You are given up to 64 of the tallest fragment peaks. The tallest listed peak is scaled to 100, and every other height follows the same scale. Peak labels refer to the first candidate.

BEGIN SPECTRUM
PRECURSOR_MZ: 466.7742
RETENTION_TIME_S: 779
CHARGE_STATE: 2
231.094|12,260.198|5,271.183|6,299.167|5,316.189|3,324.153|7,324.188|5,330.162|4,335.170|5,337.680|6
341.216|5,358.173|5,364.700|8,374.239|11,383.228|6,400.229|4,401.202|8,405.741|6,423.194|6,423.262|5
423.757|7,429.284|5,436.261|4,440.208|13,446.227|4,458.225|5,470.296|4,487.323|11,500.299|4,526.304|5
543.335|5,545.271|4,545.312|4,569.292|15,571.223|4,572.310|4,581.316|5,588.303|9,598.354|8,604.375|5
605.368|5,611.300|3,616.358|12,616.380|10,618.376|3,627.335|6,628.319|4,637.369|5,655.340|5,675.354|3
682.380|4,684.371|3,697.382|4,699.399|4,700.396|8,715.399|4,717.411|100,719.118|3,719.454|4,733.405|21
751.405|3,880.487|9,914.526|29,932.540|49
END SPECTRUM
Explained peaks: y(6) = 717.411; p = 932.540; y(5) = 616.358; y(3) = 374.239; y(4) = 487.323; y(5)-H2O = 598.354; y(6)-NH3 = 700.396; b(6)-H2O = 655.340; TELN internal = 458.225; b(3)-H2O = 299.167; y(2) = 260.198; LNL internal = 341.216; y(7)²⁺ = 423.262; y(6)-H2O = 699.399; y(4)-NH3 = 470.296; b(4) = 446.227
Candidates:
1. SKTELNLK (confidence 99%)
Modifications: none
Monoisotopic mass: 931.5338 Da
Explained intensity: 44%
Bond coverage: 6 of 7
Measured neutral mass: 931.534 Da
Order taken from the database: L7-K8

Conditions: The biological source of the sample is Flavobacterium johnsoniae. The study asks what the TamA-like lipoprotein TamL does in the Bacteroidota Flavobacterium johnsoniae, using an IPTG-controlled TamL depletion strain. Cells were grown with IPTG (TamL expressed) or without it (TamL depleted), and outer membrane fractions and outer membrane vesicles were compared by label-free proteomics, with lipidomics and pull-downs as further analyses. Experimental condition: medium: CYE medium. Proteolytic enzyme: trypsin. Spectrometer: timsTOF Pro.